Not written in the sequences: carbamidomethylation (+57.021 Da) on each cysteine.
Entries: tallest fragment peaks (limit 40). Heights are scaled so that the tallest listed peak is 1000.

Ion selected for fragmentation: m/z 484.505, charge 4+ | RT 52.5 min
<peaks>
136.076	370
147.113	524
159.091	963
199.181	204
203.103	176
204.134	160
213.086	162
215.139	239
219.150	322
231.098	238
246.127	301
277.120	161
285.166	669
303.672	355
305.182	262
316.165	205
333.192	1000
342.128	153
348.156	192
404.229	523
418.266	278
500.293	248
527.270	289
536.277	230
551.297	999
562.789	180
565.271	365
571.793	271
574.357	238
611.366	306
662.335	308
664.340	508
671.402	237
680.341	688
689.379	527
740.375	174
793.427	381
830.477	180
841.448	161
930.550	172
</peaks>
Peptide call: RQPTKTEETALEFAWK (0.99)
PTMs: none; Molecular formula: C87H135N23O27; Calculated mass: 1933.9898 Da; Matched intensity: 62%; Bond coverage: 10 of 15; Protein match: Bifunctional purine biosynthesis protein PurH (purH, Q8DWK8); Residues: 396-411; Observed mass: 1933.991 Da; Residues whose order the peaks leave open: R1-Q2, P3-K5, T6-E7, E8-T9
What each peak is: 333.192 is y2, 551.297 is y4, 159.091 is W immonium, 680.341 is y5, 285.166 is b2, 147.113 is y1, 404.229 is y3, 793.427 is y6, 662.335 is y5-18, 611.366 is b5, 527.270 is b9-18(2+), 571.793 is b10(2+), 231.098 is TE internal, 536.277 is b9(2+), 316.165 is y2-17, 348.156 is EFA internal, 562.789 is b10-18(2+), 203.103 is TE-28 internal, 213.086 is TE-18 internal, 277.120 is EF internal, 841.448 is b7

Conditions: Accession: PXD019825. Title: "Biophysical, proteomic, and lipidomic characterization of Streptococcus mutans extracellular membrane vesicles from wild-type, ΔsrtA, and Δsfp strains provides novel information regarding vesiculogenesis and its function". Species of origin: Streptococcus mutans serotype C. Experimental condition: material: cytoplasmic membrane; medium: Terleckyj defined medium; genotype: wild type. The digest was prepared with trypsin. MS instrument: Q Exactive HF.